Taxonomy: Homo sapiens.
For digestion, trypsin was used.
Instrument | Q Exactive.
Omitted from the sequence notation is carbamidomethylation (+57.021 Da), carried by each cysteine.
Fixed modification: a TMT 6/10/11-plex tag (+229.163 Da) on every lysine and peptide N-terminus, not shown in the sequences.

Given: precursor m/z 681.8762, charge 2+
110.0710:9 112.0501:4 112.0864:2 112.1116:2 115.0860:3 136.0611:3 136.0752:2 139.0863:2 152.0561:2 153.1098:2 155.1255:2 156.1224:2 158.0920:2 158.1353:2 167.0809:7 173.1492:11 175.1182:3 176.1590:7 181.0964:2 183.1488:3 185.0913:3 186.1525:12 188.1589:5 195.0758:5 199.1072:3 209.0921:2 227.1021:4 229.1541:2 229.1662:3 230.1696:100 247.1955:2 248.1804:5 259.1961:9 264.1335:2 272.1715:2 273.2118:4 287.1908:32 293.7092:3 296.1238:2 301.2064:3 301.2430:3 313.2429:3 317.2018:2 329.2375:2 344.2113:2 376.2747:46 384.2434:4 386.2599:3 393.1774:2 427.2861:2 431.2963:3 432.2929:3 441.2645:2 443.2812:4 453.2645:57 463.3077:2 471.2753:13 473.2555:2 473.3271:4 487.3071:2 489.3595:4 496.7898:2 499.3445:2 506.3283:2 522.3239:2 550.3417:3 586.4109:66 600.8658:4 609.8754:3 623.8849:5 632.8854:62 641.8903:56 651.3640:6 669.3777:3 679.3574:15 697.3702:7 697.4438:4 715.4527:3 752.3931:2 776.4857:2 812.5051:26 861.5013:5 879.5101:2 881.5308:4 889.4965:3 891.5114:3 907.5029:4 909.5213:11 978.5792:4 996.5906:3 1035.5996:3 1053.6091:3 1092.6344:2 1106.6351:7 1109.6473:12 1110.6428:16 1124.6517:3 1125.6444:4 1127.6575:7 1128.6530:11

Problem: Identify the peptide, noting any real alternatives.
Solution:
1. GPS[Phospho]PEPLK (prob. 99%)

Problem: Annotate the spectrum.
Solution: 199.1072 [internal PE-28]; 209.0921 [internal PE-18]; 227.1021 [internal PE]; 230.1696 [cleaved tag]; 259.1961 [a1]; 287.1908 [b1]; 376.2747 [y1]; 384.2434 [b2]; 441.2645 [y6-98^2]; 453.2645 [b3-98]; 489.3595 [y2]; 586.4109 [y3]; 632.8854 [precursor-98^2]; 679.3574 [b5-98]; 697.4438 [y4-18]; 715.4527 [y4]; 812.5051 [y5]; 881.5308 [y6-98]; 889.4965 [b7-98]; 978.5792 [y7-98]

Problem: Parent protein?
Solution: Centromere protein I (CENPI, Q92674), residues 282 to 289.

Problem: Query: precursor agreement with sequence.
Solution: Referenced to the computed m/z of 681.8754, the error is +1.2 ppm.